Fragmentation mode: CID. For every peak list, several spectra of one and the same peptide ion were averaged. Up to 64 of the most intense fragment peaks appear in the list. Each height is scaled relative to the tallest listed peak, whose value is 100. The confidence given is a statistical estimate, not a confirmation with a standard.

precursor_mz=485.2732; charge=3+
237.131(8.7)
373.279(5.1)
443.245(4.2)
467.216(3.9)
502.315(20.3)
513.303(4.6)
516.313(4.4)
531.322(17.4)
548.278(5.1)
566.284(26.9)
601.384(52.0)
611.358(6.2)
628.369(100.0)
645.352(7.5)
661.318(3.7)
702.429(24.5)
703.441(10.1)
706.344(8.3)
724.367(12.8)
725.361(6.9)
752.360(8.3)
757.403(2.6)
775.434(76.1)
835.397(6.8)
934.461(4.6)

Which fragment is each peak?
237.131 b2 | 373.279 y3 | 443.245 internal-TVEL | 467.216 internal-HTID | 502.315 y4 | 548.278 b5-18 | 566.284 b5 | 601.384 y5 | 702.429 y6 | 703.441 y6 iso1 | 724.367 a6 | 725.361 a6 iso1 | 752.360 b6 | 835.397 b7-18 | 934.461 b8-18

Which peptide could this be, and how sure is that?
VHTIDWTVELLK (0.99)

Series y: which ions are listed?
y3, y4, y5 and y6.

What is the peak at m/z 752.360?
The peak at m/z 752.360 comes from b6, that is, the first 6 residues (VHTIDW), charge 1+.

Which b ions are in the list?
b2, b5 and b6.